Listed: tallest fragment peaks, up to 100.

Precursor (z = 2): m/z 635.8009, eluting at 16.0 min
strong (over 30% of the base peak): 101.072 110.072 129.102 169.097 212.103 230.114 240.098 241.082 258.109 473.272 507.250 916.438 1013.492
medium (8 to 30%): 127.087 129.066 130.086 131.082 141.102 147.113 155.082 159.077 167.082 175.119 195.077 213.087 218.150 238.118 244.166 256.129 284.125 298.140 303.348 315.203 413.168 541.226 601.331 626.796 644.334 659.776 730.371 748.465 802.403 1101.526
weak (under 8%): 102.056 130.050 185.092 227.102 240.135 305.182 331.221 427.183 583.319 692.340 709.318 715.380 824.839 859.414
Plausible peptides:
  QEPGEEQPASAK | 99%
Chemical formula: C52H83N15O22; Calculated mass: 1269.5837 Da; Error: +2.8 ppm; Matched intensity: 72%; Order not shown by the fragments: Q1-E2, P8-A9
Matched peaks:
- y1, 147.113
- y2, 218.150
- y3, 305.182
- y5, 473.272
- y6, 601.331
- y7, 730.371
- y8, 859.414
- y9, 916.438
- y10, 1013.492
- y10^2, 507.250
- b2, 258.109
- b5, 541.226
- y1-H2O, 129.102
- y1-NH3, 130.086
- y6-H2O, 583.319
- b2-H2O, 240.098
- b2-NH3, 241.082
- a1, 101.072
- a2, 230.114
- p-H2O^2, 626.796
- int. PG-CO, 127.087
- int. AS-CO, 131.082
- int. PA-CO, 141.102
- int. PG, 155.082
- int. AS, 159.077
- int. PA, 169.097
- int. EP, 227.102
- int. PAS-H2O, 238.118
- int. PAS, 256.129
- int. EPG, 284.125
- int. EPGE, 413.168
- E immonium, 102.056

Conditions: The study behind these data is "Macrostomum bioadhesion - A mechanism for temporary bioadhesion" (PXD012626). Source species: Macrostomum lignano. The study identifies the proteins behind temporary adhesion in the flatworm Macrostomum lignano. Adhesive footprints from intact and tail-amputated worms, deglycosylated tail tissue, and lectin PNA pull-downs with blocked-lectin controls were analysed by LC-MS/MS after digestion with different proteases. Experimental condition: strain: DV1; material: tail tissue; extract: deglycosylated. enzyme=trypsin. For these measurements the instrument was Q Exactive and fragmentation was done by HCD.